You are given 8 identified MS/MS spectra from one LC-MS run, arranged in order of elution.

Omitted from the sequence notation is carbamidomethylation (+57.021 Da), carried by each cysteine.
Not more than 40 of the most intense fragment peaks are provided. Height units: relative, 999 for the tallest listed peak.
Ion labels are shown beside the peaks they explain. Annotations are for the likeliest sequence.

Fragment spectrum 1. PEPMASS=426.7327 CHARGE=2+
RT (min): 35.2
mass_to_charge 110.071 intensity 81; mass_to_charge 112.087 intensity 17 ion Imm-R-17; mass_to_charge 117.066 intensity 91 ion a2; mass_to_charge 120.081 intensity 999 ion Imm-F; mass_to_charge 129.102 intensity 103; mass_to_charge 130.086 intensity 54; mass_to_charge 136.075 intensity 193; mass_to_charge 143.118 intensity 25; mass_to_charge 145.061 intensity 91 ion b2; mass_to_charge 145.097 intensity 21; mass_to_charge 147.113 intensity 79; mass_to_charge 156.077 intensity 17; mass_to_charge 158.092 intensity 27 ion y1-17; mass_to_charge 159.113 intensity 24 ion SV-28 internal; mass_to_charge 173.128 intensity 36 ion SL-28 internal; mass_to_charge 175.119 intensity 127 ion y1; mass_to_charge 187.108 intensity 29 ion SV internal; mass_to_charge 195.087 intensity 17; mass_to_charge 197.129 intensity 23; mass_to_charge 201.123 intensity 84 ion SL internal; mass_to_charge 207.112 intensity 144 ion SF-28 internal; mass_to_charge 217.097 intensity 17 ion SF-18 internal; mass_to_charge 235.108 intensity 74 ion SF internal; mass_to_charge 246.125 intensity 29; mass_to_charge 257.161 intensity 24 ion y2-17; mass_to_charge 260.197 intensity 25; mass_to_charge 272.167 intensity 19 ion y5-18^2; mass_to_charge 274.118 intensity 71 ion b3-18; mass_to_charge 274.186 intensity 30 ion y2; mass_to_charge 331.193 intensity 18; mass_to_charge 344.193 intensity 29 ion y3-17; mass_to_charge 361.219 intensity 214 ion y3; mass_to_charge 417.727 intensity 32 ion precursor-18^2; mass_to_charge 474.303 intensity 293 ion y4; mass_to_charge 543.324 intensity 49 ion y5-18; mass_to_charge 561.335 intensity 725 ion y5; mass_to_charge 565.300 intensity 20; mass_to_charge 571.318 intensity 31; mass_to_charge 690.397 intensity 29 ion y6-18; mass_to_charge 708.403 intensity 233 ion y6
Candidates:
1) GSFSLSVR - very strong
Chemical formula: C37H61N11O12
Residues whose order the peaks leave open: G1-S2

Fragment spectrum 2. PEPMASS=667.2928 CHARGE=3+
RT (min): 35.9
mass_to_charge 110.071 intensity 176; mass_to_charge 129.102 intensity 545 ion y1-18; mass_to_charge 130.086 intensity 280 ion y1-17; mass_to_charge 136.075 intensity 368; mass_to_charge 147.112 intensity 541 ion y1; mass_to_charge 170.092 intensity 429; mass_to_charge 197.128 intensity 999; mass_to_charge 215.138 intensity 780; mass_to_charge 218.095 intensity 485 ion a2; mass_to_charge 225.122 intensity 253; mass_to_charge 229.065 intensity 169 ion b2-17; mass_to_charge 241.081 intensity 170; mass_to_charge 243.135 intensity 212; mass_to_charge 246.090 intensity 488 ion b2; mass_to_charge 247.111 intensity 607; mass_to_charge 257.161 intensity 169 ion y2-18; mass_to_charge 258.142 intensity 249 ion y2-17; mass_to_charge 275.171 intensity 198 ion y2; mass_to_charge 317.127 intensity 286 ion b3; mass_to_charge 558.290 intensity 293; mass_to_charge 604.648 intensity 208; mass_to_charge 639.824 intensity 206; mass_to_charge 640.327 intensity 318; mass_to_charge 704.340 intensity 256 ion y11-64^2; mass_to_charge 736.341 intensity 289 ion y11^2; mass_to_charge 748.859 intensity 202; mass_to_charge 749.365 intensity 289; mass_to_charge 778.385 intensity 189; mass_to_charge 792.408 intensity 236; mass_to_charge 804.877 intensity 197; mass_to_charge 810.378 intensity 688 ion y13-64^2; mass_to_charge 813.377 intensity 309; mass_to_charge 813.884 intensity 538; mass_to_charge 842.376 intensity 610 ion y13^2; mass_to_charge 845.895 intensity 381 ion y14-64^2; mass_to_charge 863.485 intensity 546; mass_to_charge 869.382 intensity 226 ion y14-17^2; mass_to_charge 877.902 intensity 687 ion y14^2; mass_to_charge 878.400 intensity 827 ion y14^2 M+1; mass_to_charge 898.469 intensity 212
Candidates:
1) NMAPDLRQDFNM(ox)M(ox)EQK - strong
Chemical formula: C81H130N24O29S3
Residues whose order the peaks leave open: N1-M2, P4-D5, L6-E14

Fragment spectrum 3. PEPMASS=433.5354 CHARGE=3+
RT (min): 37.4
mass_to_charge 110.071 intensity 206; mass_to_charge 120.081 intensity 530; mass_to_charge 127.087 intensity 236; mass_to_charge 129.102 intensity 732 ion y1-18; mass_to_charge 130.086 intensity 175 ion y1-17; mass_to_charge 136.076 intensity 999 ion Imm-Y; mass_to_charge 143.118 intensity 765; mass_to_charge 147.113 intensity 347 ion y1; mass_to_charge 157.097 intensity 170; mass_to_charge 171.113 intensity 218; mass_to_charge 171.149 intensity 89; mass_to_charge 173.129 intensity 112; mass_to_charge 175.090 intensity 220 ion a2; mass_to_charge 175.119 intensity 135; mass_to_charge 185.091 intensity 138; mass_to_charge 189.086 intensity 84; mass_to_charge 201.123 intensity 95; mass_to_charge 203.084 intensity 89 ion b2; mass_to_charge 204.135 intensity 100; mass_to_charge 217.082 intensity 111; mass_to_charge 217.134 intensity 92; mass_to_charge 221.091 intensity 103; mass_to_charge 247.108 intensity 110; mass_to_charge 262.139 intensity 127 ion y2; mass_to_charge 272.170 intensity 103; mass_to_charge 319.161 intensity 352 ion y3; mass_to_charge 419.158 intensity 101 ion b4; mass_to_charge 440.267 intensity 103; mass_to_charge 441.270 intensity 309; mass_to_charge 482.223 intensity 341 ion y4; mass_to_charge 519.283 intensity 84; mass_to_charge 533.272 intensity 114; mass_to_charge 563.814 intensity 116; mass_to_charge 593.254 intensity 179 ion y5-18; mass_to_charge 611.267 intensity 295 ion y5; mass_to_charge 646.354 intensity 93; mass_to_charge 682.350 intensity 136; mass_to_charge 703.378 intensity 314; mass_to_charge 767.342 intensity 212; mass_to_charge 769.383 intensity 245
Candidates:
1) AMDTLGVEYGDK - very strong
Chemical formula: C55H87N13O21S
Residues whose order the peaks leave open: A1-M2, D3-T4, L5-V7

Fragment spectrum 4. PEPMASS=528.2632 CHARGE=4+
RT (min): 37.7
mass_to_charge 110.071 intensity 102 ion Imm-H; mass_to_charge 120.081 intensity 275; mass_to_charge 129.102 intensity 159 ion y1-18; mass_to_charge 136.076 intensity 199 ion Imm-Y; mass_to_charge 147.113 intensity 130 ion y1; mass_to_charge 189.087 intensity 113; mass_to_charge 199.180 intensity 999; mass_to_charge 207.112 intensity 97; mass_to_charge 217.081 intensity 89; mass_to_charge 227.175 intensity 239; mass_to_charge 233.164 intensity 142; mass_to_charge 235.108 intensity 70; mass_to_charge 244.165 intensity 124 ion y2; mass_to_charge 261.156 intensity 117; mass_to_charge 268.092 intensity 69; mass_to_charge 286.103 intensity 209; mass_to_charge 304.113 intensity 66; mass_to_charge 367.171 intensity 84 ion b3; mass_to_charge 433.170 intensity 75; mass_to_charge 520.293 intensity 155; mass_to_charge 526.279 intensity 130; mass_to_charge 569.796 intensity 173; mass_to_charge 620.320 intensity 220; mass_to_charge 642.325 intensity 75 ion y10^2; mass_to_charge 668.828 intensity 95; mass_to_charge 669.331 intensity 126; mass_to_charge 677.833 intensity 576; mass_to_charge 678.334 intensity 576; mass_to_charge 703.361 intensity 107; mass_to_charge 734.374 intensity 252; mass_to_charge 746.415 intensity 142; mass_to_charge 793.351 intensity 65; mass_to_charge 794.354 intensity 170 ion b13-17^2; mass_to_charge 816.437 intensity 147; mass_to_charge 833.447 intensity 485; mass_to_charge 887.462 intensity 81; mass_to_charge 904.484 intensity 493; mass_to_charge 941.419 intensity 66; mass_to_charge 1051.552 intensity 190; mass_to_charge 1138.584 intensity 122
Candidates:
1) HTQPYTVYSNHLYVYPK - strong
Chemical formula: C100H140N24O27
Residues whose order the peaks leave open: H1-Q3, P4-V7, Y8-Y15
Further peaks fit a co-eluting peptide: LLDTSFASSERLNK [z=3] - 227.175 b2 | 261.156 y2 | 746.415 y6 | 833.447 y7 | 904.484 y8 | 1051.552 y9 | 1138.584 y10

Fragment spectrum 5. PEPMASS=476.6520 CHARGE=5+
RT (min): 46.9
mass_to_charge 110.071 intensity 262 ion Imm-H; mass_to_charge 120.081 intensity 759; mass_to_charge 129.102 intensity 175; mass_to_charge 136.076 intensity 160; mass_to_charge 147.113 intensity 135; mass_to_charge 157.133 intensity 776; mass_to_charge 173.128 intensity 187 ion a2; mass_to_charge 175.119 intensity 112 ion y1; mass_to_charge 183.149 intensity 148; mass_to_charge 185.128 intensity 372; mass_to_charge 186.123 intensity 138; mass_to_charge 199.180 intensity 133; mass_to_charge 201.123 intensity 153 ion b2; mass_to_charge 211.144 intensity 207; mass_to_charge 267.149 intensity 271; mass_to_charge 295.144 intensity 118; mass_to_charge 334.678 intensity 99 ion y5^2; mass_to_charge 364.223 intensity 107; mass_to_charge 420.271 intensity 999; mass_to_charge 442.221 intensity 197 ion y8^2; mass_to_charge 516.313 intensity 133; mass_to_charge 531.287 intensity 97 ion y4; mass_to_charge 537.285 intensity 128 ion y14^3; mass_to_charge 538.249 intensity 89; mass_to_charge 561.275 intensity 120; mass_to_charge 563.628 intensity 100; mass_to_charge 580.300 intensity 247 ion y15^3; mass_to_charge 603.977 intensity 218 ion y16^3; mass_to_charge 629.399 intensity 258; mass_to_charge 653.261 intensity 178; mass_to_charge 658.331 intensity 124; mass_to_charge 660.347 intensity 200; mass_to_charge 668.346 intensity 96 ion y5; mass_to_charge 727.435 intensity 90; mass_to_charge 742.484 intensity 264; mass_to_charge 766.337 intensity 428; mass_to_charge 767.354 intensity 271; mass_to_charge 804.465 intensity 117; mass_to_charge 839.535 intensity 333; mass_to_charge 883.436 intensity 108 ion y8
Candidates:
1) SLQQLAEERSQLLGSAHEVQR - strong
Chemical formula: C99H167N33O35
Residues whose order the peaks leave open: S1-L2, Q3-L5, E8-L13, G14-A16, E18-Q20

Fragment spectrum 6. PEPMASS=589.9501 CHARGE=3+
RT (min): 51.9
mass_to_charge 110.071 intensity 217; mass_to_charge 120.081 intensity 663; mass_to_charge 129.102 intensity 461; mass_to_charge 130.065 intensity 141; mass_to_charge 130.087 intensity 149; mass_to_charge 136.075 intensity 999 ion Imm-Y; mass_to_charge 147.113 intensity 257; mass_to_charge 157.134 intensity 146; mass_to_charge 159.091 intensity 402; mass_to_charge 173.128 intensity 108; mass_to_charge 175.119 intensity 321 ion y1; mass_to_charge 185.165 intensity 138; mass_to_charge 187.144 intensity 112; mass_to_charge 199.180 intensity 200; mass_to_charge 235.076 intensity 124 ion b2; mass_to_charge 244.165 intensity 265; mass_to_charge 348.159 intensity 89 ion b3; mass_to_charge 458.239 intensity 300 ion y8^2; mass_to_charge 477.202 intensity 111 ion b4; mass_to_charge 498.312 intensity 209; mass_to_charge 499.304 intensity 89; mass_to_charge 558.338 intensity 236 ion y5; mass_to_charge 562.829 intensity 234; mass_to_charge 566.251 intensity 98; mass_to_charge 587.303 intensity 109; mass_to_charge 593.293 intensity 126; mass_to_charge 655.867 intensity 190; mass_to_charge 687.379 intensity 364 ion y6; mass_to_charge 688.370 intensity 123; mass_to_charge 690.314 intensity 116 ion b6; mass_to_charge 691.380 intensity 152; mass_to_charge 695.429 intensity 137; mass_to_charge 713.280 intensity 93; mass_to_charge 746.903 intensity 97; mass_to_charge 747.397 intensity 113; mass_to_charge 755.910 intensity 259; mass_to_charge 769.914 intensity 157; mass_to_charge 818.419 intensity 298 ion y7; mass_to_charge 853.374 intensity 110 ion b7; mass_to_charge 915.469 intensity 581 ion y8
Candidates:
1) SM(ox)LEVNYPMENGIVR - very strong
Chemical formula: C75H122N20O25S2
Residues whose order the peaks leave open: S1-M2, V5-N6, N11-V14

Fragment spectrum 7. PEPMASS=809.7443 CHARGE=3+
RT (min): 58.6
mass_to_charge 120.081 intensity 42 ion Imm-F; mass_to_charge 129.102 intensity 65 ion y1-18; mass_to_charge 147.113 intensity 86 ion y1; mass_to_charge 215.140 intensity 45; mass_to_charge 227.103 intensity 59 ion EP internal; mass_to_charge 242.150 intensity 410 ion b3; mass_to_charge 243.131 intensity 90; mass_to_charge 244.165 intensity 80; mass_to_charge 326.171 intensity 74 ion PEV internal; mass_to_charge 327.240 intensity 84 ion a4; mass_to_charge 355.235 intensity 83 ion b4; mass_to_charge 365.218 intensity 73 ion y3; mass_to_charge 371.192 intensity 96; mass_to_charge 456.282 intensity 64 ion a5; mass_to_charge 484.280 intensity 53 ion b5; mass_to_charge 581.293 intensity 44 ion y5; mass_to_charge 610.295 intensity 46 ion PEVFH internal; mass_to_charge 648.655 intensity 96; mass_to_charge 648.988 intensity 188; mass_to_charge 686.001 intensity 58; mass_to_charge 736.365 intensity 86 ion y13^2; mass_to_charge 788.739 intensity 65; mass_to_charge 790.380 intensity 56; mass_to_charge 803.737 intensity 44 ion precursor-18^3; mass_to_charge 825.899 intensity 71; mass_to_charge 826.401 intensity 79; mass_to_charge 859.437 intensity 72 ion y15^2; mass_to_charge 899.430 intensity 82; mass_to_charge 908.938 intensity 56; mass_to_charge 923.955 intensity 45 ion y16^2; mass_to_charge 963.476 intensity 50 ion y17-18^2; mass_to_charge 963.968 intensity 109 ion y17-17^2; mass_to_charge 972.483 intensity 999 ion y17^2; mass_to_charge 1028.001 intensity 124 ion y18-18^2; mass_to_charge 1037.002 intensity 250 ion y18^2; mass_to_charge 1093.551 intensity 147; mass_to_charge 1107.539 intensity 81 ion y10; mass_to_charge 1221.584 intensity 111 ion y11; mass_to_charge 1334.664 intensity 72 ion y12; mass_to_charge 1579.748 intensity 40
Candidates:
1) AGLLEPEVFHLNPARSDTDAFK - very strong
Chemical formula: C109H167N29O34
Residues whose order the peaks leave open: A1-L3, V8-F9, P13-D17, T18-D19, A20-F21

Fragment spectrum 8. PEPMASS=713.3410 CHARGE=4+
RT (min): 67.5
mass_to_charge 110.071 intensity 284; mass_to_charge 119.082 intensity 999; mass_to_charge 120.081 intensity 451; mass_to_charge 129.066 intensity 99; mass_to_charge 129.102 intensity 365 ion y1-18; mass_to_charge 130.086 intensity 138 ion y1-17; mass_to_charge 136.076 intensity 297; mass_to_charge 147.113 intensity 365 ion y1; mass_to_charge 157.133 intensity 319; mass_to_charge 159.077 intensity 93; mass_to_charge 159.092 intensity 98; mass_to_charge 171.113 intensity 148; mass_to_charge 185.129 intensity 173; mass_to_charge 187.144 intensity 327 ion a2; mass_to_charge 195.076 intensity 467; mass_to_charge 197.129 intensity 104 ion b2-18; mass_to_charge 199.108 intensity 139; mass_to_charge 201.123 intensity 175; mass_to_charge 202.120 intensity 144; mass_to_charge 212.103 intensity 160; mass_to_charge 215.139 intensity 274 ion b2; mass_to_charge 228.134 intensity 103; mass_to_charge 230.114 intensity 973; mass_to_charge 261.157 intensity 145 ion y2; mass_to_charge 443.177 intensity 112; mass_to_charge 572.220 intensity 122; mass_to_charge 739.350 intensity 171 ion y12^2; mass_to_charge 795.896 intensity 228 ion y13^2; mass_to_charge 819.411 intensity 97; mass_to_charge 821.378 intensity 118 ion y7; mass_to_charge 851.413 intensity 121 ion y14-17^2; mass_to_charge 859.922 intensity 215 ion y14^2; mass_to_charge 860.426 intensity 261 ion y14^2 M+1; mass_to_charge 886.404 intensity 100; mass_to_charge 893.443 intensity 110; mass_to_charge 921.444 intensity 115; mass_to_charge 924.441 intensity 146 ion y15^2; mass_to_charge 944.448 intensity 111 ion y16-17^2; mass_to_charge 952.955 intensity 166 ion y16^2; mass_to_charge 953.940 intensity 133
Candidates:
1) TLVM(ox)LDEQGEQLERIEEGM(ox)DQINK - strong
Chemical formula: C117H196N32O46S2
Residues whose order the peaks leave open: T1-L2, V3-Q8, E13-E17, G18-I22

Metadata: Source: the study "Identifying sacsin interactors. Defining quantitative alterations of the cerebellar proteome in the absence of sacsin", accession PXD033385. The study covers Homo sapiens and Mus musculus. Sample details: strain: C57BL/6; material: cerebellum; genotype: wild type; extract: whole tissue lysate (8 M urea); method: Orbitrap Exploris 480. Proteins were cut into peptides with trypsin. The fragments were produced by HCD.